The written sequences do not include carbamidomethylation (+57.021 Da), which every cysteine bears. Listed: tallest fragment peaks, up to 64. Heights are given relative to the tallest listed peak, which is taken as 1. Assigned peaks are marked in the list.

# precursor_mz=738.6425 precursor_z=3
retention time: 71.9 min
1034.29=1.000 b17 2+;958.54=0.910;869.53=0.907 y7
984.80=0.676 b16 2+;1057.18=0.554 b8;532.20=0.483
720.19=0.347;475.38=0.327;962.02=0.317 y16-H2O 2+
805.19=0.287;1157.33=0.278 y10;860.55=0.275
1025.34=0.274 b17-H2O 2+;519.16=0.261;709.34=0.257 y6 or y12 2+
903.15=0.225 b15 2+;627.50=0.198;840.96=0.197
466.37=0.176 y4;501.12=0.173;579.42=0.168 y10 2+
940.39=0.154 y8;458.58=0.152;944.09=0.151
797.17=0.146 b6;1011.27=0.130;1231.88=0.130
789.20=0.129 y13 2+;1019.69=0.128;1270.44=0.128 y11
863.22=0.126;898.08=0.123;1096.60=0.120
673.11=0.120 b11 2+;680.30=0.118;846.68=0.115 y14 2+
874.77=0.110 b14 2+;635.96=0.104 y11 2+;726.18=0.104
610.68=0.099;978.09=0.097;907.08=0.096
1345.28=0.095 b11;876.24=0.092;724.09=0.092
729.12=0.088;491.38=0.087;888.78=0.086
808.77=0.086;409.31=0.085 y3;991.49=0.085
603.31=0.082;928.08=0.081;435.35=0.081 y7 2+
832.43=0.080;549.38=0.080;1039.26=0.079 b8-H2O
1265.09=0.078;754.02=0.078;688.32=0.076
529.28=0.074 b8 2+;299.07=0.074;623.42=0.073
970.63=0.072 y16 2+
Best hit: ICTFDCFIGCACNEGYVK
Reliability: 0.99
Chemical formula: C94H140N24O30S4 | Calculated mass: 2212.9050 Da | Bond coverage: 12 of 17 | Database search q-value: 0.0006 | Neutral mass: 2212.906 Da | Order not shown by the fragments: I1-C2, T3-F4, G9-C10, C12-E14

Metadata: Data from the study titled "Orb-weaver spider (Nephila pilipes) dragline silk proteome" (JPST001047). The sample under study is from Nephila pilipes. Experimental condition: material: dragline silk. Protein digestion was performed with trypsin. Run on LTQ Orbitrap. Fragments were measured at unit resolution, so match them within 0.5 m/z.